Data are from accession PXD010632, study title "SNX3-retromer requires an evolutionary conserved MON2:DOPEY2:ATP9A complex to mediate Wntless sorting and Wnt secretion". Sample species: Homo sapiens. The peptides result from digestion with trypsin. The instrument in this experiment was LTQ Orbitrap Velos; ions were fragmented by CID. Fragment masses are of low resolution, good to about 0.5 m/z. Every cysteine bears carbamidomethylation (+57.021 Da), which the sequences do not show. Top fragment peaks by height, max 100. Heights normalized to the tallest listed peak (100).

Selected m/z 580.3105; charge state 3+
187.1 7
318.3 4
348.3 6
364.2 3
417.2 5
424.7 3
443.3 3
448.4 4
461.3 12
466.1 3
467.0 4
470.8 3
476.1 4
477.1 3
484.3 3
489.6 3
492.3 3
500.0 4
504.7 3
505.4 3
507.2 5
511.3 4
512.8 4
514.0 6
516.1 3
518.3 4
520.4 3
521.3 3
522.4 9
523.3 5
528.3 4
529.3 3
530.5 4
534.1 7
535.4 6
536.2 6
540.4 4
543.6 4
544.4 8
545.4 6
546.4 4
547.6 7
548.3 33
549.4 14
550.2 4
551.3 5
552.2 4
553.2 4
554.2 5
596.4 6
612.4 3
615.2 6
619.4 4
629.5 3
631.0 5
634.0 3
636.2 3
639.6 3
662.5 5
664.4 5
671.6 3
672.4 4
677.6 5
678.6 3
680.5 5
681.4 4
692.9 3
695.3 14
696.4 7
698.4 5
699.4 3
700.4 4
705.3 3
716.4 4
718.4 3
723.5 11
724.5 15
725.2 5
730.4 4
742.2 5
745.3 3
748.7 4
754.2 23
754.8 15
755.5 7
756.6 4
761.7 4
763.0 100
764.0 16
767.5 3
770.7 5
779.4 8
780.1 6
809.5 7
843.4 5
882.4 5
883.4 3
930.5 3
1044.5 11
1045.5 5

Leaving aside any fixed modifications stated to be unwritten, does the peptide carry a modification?
Modified: yes (a heavy SILAC label on K4 and a heavy SILAC label on R13).

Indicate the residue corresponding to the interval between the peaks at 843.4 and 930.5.
Between the peaks lies a gap of 87.1, matching serine (S), for which the residue mass is 87.0.

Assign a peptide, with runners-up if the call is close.
1. TISK(+8.01)LEYSNFSIR(+10.01)Y: very high

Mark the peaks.
461.3 = y3; 548.3 = y4; 549.4 = y4+i; 680.5 = b6; 695.3 = y5; 754.2 = y12-H2O(2+); 763.0 = y12(2+); 779.4 = b13(2+); 809.5 = y6; 843.4 = b7; 930.5 = b8; 1044.5 = b9; 1045.5 = b9+i

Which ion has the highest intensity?
Peak m/z 763.0 -> y12(2+): the last 12 residues (SKLEYSNFSIRY), charge 2+.

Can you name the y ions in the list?
y3, y4, y5, y6 and y12.